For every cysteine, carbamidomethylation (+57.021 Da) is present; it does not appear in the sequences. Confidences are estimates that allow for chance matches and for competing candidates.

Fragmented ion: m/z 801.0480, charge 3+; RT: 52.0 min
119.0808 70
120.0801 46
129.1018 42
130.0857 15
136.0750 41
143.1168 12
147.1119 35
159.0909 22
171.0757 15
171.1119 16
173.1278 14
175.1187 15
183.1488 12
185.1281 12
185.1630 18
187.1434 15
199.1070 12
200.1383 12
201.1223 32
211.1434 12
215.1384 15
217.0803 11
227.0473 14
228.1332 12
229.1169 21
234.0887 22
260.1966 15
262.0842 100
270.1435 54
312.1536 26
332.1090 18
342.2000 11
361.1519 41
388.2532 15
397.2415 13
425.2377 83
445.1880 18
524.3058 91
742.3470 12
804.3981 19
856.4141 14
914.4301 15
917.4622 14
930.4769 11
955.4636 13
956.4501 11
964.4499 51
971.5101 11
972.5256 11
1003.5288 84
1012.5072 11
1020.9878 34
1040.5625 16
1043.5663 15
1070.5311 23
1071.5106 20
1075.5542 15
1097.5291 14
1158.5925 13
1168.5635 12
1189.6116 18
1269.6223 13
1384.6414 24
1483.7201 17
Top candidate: no peptide assigned

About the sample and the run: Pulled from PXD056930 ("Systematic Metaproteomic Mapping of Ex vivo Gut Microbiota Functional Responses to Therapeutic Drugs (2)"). Sample details: organism: human gut metagenome; material: feces (ex vivo cultured gut microbiota). The sample was digested using trypsin. The peptide ions were fragmented by HCD; the mass spectrometer was Orbitrap Exploris 480.